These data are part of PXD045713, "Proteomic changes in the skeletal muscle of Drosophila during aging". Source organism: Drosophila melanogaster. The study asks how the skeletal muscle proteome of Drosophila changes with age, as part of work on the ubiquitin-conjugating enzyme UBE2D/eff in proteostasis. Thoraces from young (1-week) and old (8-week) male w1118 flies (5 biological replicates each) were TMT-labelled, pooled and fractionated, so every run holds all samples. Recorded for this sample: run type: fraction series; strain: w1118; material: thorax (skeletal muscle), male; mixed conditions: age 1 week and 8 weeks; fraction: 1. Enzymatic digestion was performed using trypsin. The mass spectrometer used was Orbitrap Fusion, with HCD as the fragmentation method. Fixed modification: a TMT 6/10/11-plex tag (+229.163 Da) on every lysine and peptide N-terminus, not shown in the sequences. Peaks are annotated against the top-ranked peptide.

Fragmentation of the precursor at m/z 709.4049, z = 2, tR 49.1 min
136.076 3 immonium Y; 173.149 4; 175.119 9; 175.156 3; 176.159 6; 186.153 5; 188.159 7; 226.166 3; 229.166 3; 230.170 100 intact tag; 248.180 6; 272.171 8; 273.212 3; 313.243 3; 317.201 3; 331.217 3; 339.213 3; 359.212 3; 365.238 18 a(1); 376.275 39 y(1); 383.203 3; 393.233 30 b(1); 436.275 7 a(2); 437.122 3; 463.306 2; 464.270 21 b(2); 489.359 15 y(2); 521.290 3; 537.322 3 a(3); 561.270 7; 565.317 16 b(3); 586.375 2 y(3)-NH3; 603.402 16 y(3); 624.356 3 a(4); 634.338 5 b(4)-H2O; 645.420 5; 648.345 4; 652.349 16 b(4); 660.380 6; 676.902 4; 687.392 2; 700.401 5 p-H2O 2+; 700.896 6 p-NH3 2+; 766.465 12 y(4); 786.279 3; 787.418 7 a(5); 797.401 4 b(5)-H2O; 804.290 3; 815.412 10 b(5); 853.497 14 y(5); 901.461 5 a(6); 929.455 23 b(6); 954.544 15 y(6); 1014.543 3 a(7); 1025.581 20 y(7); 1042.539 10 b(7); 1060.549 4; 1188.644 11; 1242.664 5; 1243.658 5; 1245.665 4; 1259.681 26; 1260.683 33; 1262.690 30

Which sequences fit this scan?
* YATSYNLK 0.99

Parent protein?
GM01519p (Pld3, Q9VIF2), residues 281 to 288.